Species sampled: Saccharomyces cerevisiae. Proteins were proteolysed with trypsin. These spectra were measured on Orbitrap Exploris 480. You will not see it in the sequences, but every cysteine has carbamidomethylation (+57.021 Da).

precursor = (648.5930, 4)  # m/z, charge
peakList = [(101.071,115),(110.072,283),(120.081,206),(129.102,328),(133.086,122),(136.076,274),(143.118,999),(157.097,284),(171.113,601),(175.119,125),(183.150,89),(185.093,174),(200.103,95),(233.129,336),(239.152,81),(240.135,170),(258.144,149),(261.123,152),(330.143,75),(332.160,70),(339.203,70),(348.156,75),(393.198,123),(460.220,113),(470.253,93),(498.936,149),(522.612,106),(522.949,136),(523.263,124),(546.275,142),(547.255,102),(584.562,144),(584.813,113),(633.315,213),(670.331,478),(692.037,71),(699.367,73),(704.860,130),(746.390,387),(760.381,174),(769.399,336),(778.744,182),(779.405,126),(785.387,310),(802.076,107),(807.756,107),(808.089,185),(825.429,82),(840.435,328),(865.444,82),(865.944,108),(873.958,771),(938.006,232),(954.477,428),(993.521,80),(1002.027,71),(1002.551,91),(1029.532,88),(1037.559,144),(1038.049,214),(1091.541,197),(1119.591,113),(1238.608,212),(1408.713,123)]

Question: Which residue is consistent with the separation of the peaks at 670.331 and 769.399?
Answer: Observed difference: 99.068. Matching residue: valine (V). Residue mass: 99.068.

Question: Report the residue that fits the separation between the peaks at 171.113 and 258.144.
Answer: Gap: 87.031 | Match: serine (S) | Residue mass: 87.032

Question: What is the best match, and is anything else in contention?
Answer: AVSPYAQKPLQGIFHNAVFNSFR (prob. 0.99)

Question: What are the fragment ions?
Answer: 175.119 y1 | 523.263 y4 | 670.331 y5 | 769.399 y6 | 840.435 y7 | 954.477 y8 | 1091.541 y9 | 546.275 y9^2 | 1238.608 y10 | 1408.713 y12 | 704.860 y12^2 | 825.429 y14^2 | 873.958 y15^2 | 938.006 y16^2 | 1002.027 y17^2 | 1037.559 y18^2 | 692.037 y18^3 | 746.390 y19^3 | 778.744 y20^3 | 807.756 y21^3 | 171.113 b2 | 258.144 b3 | 760.381 y13-17^2 | 865.444 y15-17^2 | 993.521 y17-17^2 | 240.135 b3-18 | 143.118 a2 | 157.097 SP-28 internal | 185.093 SP internal | 200.103 AQ internal | 233.129 PY-28 internal | 261.123 PY internal | 330.143 SPY-18 internal | 332.160 PYA internal | 339.203 PLQ internal | 348.156 SPY internal | 460.220 PYAQ internal | 101.071 immonium Q | 110.072 immonium H | 120.081 immonium F | 136.076 immonium Y | 808.089 y21^3 M+1 | 865.944 y15-17^2 M+1

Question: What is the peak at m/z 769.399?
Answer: m/z 769.399 corresponds to y6, i.e. the last 6 residues (VFNSFR), charge 1+.